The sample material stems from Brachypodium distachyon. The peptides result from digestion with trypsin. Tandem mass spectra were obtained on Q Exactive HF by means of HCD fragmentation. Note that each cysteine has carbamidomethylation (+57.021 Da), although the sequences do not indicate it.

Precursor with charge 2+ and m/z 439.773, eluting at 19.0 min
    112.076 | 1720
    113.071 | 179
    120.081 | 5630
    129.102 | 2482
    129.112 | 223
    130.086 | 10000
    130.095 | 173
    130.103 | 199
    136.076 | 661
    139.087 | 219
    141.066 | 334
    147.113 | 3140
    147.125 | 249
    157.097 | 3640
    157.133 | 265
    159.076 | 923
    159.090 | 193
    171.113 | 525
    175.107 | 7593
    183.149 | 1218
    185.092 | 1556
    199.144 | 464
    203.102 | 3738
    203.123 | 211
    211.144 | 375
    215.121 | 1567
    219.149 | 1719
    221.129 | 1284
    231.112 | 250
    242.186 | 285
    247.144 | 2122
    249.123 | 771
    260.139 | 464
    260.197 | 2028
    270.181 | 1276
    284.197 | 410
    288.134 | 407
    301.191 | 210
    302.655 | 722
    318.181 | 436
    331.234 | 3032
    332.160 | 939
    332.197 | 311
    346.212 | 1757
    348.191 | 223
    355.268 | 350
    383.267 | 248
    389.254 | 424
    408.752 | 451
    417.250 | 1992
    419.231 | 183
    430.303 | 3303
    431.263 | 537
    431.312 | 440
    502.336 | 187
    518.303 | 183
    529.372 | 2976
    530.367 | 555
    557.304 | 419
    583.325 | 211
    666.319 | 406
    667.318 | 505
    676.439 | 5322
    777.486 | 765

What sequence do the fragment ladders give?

The precursor sits at m/z 439.773 with charge 2+, so the neutral mass is 877.531 Da.

We read the y series from the C-terminus, starting from water plus a proton (19.018):
y1 147.113: +128.095 = K
y2 260.197: +113.084 = L/I
y3 331.234: +71.037 = A
y4 430.303: +99.069 = V
y5 529.372: +99.069 = V
y6 676.439: +147.067 = F
y7 777.486: +101.047 = T
From the last y ion to the whole peptide (MH+): 101.05 = T

Answer: the peptide is TTFVVALK, with calculated mass 877.527 Da. The steps do not tell L from I, so the letters chosen there are not shown by the ladders.

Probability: 99%
Matched peaks:
130.086,y1-NH3
175.107,a2
120.081,imm F
676.439,y6
203.102,b2
430.303,y4
147.113,y1
331.234,y3
529.372,y5
129.102,y1-H2O
247.144,int(FV)
260.197,y2
417.250,int(FVVA)
346.212,int(FVV)
219.149,int(FV-CO)
185.092,b2-H2O
221.129,int(TF-CO)
270.181,int(VVA)
332.160,b3-H2O
249.123,int(TF)
777.486,y7
171.113,int(VA)
199.144,int(VV)
284.197,int(VAL)
242.186,y2-H2O
231.112,int(TF-H2O)
383.267,int(VVAL)
348.191,int(TFV)